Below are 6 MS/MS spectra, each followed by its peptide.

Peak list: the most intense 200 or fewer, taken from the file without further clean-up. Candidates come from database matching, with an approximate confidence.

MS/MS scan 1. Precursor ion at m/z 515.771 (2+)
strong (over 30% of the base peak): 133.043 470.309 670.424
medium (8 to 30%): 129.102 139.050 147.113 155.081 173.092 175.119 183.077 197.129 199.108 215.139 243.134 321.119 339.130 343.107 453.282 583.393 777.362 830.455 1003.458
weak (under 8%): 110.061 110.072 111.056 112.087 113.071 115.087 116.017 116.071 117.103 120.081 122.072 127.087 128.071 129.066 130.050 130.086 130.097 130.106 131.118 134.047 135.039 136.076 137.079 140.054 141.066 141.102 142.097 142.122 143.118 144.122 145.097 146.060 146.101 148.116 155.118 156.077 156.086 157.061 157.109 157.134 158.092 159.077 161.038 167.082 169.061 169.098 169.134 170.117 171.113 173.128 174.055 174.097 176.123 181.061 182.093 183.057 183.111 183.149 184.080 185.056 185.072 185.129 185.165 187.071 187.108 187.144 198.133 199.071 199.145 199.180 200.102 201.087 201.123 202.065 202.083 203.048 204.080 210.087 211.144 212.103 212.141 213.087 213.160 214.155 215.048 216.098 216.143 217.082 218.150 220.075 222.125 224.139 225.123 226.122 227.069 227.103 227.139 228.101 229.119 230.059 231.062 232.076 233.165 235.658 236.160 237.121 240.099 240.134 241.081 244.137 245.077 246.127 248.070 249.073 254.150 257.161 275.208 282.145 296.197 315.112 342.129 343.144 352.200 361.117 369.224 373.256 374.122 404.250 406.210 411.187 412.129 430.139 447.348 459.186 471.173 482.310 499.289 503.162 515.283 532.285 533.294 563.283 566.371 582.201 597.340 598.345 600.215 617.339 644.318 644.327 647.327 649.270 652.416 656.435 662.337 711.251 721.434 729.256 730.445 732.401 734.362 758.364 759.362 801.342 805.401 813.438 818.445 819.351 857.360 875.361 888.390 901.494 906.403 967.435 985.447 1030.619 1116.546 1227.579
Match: EAC(cam)SIPVVR
Confidence in the match: almost certain
Chemical formula: C43H75N13O14S
Annotated peaks: 470.309 (y4+), 133.043 (Imm-C(cam)), 670.424 (y6+), 175.119 (y1+), 173.092 (a2+), 830.455 (y7+), 343.107 (b3-H2O+), 183.077 (b2-H2O+), 583.393 (y5+), 453.282 (y4-NH3+), 257.161 (y2-NH3+), 235.658 (y4++), 296.197 (internal-PVV), 201.087 (b2+), 158.092 (y1-NH3+), 430.139 (b4-H2O+), 373.256 (y3+), 361.117 (b3+), 176.123 (y1+ isotope), 174.097 (a2+ isotope), 112.087 (Imm-R-NH3), 134.047 (Imm-C(cam) isotope), 184.080 (b2-H2O+ isotope), 157.109 (y1-H2O+), 236.160 (y4++ isotope), 901.494 (y8+), 652.416 (y6-H2O+), 566.371 (y5-NH3+)

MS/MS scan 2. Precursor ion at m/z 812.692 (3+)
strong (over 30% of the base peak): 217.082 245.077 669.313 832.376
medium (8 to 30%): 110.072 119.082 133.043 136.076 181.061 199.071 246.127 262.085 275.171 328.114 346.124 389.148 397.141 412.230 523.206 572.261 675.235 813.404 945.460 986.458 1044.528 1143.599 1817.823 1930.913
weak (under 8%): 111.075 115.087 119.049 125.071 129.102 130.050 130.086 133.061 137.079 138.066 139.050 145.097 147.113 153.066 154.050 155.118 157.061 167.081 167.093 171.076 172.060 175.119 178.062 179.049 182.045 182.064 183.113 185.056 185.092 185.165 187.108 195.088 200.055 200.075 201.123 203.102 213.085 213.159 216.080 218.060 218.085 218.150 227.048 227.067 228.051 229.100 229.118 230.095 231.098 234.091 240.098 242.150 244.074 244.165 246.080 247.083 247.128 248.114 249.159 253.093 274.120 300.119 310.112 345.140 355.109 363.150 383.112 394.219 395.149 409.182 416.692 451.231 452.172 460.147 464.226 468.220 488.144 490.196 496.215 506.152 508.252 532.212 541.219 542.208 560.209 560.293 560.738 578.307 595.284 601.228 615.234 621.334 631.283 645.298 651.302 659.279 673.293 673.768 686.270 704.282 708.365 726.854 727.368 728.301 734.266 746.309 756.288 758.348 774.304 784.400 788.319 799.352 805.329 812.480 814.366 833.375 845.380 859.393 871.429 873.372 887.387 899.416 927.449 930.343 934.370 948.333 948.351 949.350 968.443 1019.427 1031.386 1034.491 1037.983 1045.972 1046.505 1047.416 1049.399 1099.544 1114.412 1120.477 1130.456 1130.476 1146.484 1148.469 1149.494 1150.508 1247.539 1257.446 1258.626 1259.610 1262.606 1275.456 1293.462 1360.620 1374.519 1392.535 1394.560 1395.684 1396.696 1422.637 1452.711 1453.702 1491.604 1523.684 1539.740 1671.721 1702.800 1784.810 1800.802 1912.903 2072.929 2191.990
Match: DETC(cam)LDYSGHDVVLYPC(cam)HGAK
Confidence in the match: almost certain
Chemical formula: C104H154N28O36S2
Annotated peaks: 669.313 (y6+), 245.077 (b2+), 217.082 (a2+), 832.376 (y7+), 136.076 (Imm-Y), 945.460 (y8+), 110.072 (Imm-H), 412.230 (y4+), 262.085 (internal-TC(cam)), 1044.528 (y9+), 523.206 (internal-PC(cam)HGA), 275.171 (y3+), 328.114 (b3-H2O+), 346.124 (b3+), 133.043 (Imm-C(cam)), 1817.823 (y16+), 1930.913 (y17+), 389.148 (internal-C(cam)LD), 1143.599 (y10+), 572.261 (y5+), 246.127 (internal-C(cam)L-CO), 1702.800 (y15+), 195.088 (internal-GH), 1539.740 (y14+), 310.112 (internal-GHD), 1275.456 (b11-H2O+), 1395.684 (y12+), 246.080 (b2+ isotope), 253.093 (internal-HD), 395.149 (internal-PC(cam)H), 274.120 (internal-C(cam)L), 2191.990 (y19+), 1258.626 (y11+), 218.085 (a2+ isotope), 147.113 (y1+), 129.102 (y1-H2O+), 488.144 (b4-H2O+), 234.091 (internal-TC(cam)-CO), 1293.462 (b11+), 490.196 (internal-TC(cam)LD), 1045.972 (y18++), 1491.604 (b13+), 394.219 (y4-H2O+), 746.309 (b13++), 452.172 (internal-PC(cam)HG), 1392.535 (b12+), 409.182 (internal-GHDV), 130.086 (y1-NH3+), 833.375 (y7+ isotope), 244.074 (internal-TC(cam)-H2O), 416.692 (y7++), 137.079 (Imm-Y isotope), 213.085 (internal-ET-H2O), 167.093 (internal-GH-CO), 1374.519 (b12-H2O+), 451.231 (internal-HDVV), 218.150 (y2+), 601.228 (b5-H2O+), 506.152 (b4+), 1800.802 (y16-NH3+), 185.165 (internal-VL-CO), 1453.702 (y13+ isotope), 1912.903 (y17-H2O+), 213.159 (internal-VL), 229.118 (internal-LD), 726.854 (y13++), 201.123 (y2-NH3+), 1452.711 (y13+), 2072.929 (y18-H2O+), 231.098 (internal-ET), 111.075 (Imm-H isotope), 227.067 (b2-H2O+), 247.128 (internal-C(cam)L-CO isotope), 247.083 (b2+ 2nd isotope), 1396.696 (y12+ isotope), 734.266 (b6+), 203.102 (internal-ET-CO)

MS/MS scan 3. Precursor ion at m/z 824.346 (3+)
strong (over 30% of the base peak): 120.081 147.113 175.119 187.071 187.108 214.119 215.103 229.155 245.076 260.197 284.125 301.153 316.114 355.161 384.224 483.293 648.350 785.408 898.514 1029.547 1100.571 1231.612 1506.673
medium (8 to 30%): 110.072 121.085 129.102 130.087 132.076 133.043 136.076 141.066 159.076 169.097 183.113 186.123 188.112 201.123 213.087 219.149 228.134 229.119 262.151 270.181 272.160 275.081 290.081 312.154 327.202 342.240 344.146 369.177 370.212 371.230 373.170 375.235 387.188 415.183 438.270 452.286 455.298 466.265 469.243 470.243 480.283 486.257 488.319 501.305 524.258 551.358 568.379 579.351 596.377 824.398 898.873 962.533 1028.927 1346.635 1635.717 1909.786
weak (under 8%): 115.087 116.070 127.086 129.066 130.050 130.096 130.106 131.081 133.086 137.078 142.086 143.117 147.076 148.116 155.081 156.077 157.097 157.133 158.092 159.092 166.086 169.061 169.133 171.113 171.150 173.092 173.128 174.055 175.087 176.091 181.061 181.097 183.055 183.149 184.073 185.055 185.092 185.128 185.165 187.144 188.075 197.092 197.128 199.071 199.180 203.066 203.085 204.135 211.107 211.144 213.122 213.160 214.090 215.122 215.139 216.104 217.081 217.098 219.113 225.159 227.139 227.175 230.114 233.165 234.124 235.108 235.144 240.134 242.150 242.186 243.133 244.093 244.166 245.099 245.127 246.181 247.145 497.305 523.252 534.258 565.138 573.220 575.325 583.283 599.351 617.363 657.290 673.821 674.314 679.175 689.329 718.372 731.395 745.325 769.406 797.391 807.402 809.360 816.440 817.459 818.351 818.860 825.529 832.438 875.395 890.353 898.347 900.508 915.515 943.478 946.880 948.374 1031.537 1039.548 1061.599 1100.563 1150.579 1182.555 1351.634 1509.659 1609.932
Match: ADEVFNC(cam)EC(cam)DMAMLHC(cam)LLSR
Confidence in the match: almost certain
Chemical formula: C100H159N29O34S5
Annotated peaks: 316.114 (b3+), 120.081 (Imm-F), 785.408 (y6+), 187.071 (b2+), 648.350 (y5+), 1100.571 (y9+), 1506.673 (y12+), 1231.612 (y10+), 175.119 (y1+), 159.076 (a2+), 1346.635 (y11+), 262.151 (y2+), 133.043 (Imm-C(cam)), 387.188 (a4+), 1909.786 (y15+), 110.072 (Imm-H), 375.235 (y3+), 488.319 (y4+), 415.183 (b4+), 344.146 (internal-DEV), 121.085 (Imm-F isotope), 1028.927 (y16++), 1635.717 (y13+), 809.360 (y13-H2O++), 188.075 (b2+ isotope), 565.138 (internal-C(cam)EC(cam)D), 169.061 (b2-H2O+), 745.325 (y12-NH3++), 245.127 (y2-NH3+), 673.821 (y11++), 158.092 (y1-NH3+), 946.880 (y15-NH3++)

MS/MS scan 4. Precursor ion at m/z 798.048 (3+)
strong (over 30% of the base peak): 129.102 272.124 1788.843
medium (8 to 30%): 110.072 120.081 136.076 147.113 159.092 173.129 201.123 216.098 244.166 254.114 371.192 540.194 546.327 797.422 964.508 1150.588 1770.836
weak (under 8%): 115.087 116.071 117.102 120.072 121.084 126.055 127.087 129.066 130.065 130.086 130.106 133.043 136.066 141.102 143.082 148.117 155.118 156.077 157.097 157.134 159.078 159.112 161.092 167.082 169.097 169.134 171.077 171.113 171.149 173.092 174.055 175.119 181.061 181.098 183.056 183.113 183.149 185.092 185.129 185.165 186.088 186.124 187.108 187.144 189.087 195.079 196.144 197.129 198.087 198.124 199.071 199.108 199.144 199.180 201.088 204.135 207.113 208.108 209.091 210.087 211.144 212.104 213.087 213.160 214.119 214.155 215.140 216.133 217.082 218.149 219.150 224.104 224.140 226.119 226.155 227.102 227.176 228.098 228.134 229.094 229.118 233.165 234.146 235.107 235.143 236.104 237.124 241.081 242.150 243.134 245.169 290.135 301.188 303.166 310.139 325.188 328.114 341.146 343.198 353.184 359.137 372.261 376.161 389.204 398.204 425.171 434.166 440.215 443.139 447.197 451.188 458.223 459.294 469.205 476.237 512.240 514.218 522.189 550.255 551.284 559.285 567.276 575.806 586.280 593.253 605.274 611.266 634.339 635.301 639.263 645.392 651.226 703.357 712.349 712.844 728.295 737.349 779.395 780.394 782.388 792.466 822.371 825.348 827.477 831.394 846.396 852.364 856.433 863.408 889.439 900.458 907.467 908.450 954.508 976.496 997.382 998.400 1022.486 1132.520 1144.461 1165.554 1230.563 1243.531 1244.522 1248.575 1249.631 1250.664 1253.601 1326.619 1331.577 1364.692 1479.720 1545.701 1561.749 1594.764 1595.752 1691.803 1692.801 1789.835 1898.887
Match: STTVSQPPDDDVWGDFVSSKPK
Confidence in the match: almost certain
Chemical formula: C105H158N26O38
Annotated peaks: 1788.843 (y16+), 272.124 (b3-H2O+), 129.102 (y1-H2O+), 244.166 (y2+), 540.194 (internal-PPDDD), 120.081 (Imm-F), 1150.588 (y10+), 173.129 (internal-TV-CO), 371.192 (b4-H2O+), 201.123 (internal-TV), 964.508 (y9+), 147.113 (y1+), 1770.836 (y16-H2O+), 216.098 (internal-SQ), 159.092 (Imm-W), 546.327 (y5+), 639.263 (internal-PPDDDV), 567.276 (y10-NH3++), 171.077 (b2-H2O+), 216.133 (internal-SK), 792.466 (y7+), 226.155 (y2-H2O+), 189.087 (b2+), 443.139 (internal-PDDD), 226.119 (internal-QP), 130.086 (y1-NH3+), 1691.803 (y15+), 1692.801 (y15+ isotope), 290.135 (b3+), 303.166 (internal-SSK), 161.092 (a2+), 846.396 (y15++), 310.139 (internal-PPD), 185.092 (internal-PD-CO), 213.087 (internal-PD), 1898.887 (y17-H2O+), 187.108 (internal-VS), 372.261 (y3+), 245.169 (y2+ isotope), 389.204 (b4+), 198.087 (internal-SQ-H2O), 130.106 (y1-H2O+ isotope), 328.114 (internal-PDD), 780.394 (b8-H2O+), 359.137 (internal-WGD), 169.097 (internal-VS-H2O), 198.124 (internal-QP-CO), 1364.692 (y12+), 645.392 (y6+), 183.113 (internal-TV-H2O), 1479.720 (y13+), 586.280 (b6-H2O+), 121.084 (Imm-F isotope), 458.223 (b5-H2O+), 1789.835 (y16+ isotope), 459.294 (y4+), 575.806 (y10++), 159.112 (internal-VS-CO), 476.237 (b5+), 148.117 (y1+ isotope)

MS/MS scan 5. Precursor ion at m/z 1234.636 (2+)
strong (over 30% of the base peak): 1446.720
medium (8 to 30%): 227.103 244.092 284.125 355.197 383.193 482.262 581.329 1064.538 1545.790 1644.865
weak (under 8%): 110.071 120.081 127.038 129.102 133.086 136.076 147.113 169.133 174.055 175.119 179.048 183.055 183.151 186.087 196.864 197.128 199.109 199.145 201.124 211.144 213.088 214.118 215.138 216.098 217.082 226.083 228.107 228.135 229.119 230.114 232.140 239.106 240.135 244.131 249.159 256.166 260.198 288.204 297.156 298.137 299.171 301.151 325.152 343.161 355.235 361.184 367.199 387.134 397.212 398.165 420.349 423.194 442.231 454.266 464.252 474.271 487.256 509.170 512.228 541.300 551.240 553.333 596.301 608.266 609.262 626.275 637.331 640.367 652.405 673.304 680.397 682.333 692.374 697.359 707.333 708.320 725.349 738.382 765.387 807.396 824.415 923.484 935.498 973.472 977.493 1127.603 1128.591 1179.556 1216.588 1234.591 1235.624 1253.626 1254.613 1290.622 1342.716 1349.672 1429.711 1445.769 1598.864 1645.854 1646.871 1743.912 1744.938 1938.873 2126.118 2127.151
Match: ENVPEGVVVVPGLDEAVQYIEGR
Confidence in the match: almost certain
Chemical formula: C109H174N28O37
Annotated peaks: 1446.720 (y13+), 383.193 (internal-VPEG), 1545.790 (y14+), 482.262 (internal-PEGVV), 581.329 (internal-PEGVVV), 284.125 (internal-PEG), 1064.538 (y9+), 244.092 (b2+), 227.103 (internal-PE), 1644.865 (y15+), 175.119 (y1+), 824.415 (b8+), 725.349 (b7+), 1743.912 (y16+), 232.140 (y2+), 935.498 (y8+), 343.161 (b3+), 1349.672 (y12+), 923.484 (b9+), 226.083 (b2-H2O+), 1429.711 (y13-NH3+), 626.275 (b6+), 708.320 (b7-NH3+), 201.124 (internal-LD-CO), 765.387 (y6+), 197.128 (internal-VP), 355.235 (internal-GVVV), 361.184 (y3+), 474.271 (y4+), 199.109 (internal-PE-CO), 229.119 (internal-LD), 136.076 (Imm-Y), 169.133 (internal-VP-CO), 256.166 (internal-GVV), 637.331 (y5+), 228.135 (internal-VQ), 1179.556 (y10+), 2126.118 (y20+), 807.396 (b8-NH3+), 299.171 (internal-AVQ), 325.152 (b3-H2O+), 228.107 (internal-PE isotope), 707.333 (b7-H2O+), 551.240 (b5-H2O+), 608.266 (b6-H2O+), 216.098 (a2+), 214.118 (internal-NV), 199.145 (internal-VV)

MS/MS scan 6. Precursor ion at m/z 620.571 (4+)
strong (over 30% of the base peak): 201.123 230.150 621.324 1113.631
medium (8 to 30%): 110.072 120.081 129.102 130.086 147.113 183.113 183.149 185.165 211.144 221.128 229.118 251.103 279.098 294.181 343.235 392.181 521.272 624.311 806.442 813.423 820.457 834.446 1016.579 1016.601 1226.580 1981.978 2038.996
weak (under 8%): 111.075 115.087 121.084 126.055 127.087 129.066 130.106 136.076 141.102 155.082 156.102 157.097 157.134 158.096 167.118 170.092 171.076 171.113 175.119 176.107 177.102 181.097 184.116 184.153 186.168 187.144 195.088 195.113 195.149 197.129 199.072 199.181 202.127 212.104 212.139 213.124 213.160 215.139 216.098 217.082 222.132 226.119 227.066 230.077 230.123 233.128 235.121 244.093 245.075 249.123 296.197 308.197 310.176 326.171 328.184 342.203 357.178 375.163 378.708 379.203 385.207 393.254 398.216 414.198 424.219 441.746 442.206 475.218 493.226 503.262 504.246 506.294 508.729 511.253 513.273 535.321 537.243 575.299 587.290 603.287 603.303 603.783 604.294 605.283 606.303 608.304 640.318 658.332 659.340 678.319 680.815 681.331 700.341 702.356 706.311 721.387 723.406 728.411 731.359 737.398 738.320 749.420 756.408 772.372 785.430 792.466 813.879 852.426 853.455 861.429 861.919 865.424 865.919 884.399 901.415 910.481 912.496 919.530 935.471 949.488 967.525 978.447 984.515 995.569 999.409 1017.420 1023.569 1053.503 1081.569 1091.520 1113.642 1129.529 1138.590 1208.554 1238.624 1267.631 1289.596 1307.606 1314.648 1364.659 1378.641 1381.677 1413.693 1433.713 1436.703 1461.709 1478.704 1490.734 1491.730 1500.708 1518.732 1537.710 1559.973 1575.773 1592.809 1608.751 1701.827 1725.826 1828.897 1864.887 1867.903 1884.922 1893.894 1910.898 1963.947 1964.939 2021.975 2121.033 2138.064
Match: LDIVGPYERPLPLDENHPNYK
Confidence in the match: almost certain
Chemical formula: C113H171N29O34
Taxon: Spodoptera frugiperda
Annotated peaks: 201.123 (a2+), 229.118 (b2+), 521.272 (y4+), 2038.996 (y17+), 129.102 (y1-H2O+), 147.113 (y1+), 110.072 (Imm-H), 1981.978 (y16+), 130.086 (y1-NH3+), 1226.580 (y10+), 2021.975 (y17-NH3+), 136.076 (Imm-Y), 342.203 (b3+), 310.176 (y2+), 1884.922 (y15+), 772.372 (y6+), 901.415 (y7+), 375.163 (internal-PNY), 308.197 (internal-PLP), 2138.064 (y18+), 756.408 (internal-PYERPL), 424.219 (y3+), 504.246 (y4-NH3+), 202.127 (a2+ isotope), 326.171 (internal-PLD), 230.123 (b2+ isotope), 328.184 (internal-DIV), 658.332 (y5+), 861.429 (y14++), 1867.903 (y15-NH3+), 1129.529 (y9+), 1592.809 (y13+), 723.406 (b13-H2O++), 385.207 (internal-DIVG), 852.426 (y14-H2O++), 503.262 (y4-H2O+), 706.311 (internal-PLDENH), 513.273 (b9-H2O++), 605.283 (y10-NH3++), 2121.033 (y18-NH3+), 442.206 (y7-H2O++), 111.075 (Imm-H isotope), 508.729 (y8++), 130.106 (y1-H2O+ isotope), 999.409 (y8-NH3+)

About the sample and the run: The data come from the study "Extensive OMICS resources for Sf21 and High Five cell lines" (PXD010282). Species in the dataset: Spodoptera frugiperda and Trichoplusia ni. Peptides were produced with trypsin as the protease. The peak lists were processed by MaxQuant, which moves fragments of known charge to their 1+ m/z.